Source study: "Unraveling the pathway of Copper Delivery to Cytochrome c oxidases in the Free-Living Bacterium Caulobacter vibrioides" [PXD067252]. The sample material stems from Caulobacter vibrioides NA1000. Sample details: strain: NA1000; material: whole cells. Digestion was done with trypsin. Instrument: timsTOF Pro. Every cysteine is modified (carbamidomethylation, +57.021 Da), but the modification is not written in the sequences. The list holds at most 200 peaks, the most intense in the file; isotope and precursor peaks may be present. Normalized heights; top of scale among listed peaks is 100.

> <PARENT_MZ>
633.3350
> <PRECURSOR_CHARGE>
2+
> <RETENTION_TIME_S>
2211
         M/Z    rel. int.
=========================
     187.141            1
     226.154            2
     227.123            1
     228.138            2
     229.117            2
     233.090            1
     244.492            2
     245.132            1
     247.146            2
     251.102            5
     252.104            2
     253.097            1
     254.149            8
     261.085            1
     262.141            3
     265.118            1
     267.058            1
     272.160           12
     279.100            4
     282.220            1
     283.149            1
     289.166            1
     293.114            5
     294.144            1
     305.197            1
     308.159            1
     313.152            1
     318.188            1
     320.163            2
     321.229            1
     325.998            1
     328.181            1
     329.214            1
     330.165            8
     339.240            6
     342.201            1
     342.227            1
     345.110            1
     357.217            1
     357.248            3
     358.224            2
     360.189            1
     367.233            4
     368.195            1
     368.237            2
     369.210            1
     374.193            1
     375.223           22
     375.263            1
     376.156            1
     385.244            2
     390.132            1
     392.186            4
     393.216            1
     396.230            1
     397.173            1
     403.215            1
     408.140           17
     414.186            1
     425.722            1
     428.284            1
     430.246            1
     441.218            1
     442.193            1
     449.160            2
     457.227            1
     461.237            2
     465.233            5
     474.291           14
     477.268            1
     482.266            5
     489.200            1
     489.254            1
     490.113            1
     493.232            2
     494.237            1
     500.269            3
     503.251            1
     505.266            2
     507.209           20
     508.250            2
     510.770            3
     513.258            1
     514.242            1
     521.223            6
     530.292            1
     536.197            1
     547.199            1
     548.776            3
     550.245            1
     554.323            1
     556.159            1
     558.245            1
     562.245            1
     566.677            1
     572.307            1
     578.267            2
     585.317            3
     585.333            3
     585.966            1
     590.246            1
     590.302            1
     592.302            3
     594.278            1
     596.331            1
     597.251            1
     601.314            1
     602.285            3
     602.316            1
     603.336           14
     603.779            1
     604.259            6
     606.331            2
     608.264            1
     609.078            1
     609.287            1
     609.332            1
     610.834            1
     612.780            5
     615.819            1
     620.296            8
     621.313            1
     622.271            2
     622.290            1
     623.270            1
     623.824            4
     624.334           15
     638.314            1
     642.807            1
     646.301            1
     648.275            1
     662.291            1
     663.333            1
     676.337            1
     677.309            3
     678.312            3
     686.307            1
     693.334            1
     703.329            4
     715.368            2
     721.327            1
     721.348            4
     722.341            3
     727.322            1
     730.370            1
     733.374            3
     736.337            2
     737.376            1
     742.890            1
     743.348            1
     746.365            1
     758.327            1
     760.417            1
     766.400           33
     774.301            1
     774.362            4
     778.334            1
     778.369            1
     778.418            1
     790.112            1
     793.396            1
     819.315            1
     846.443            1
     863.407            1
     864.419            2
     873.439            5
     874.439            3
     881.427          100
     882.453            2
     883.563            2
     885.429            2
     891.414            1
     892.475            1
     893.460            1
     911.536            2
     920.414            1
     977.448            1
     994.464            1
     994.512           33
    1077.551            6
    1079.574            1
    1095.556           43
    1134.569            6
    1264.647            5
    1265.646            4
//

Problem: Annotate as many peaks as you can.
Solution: y(2) = 262.14, y(3) = 375.22, y(4) = 474.29, y(5) = 603.34, y(6) = 766.40, y(7) = 881.43, y(7)++ = 441.22, y(8) = 994.51, y(9) = 1095.56, b(3) = 272.16, b(4) = 385.24, b(5) = 500.27, b(6) = 663.33, y(3)-H2O = 357.22, y(5)-H2O = 585.32, y(7)-H2O = 863.41, y(8)-NH3++ = 489.25, y(9)-H2O = 1077.55, b(3)-H2O = 254.15, b(4)-H2O = 367.23, b(5)-H2O = 482.27, b(7)-H2O = 774.36, b(8)-H2O = 873.44, a(4) = 357.25, precursor-H2O++ = 624.33, int(ID) = 229.12, int(DY-CO) = 251.10, int(YE-CO) = 265.12, int(DY) = 279.10, int(YE) = 293.11, int(TID) = 330.17, int(EVI) = 342.20, int(DYE-H2O) = 390.13, int(DYE) = 408.14, int(EVID) = 457.23, int(TIDY) = 493.23, int(YEVI) = 505.27, int(DYEV) = 507.21, int(IDYE) = 521.22, b(4)-H2O isotope = 368.24, b(8)-H2O isotope = 874.44

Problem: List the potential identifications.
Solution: GITIDYEVIDK [secure, 99%]

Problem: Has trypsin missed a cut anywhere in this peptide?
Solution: Zero.

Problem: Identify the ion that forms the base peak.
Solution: The peak at m/z 881.427 belongs to y(7), i.e. the last 7 residues (DYEVIDK), charge 1+.

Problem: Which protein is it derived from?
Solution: Alpha/beta hydrolase family protein (CCNA_01943, A0A0H3C8L2), residues 177 to 187.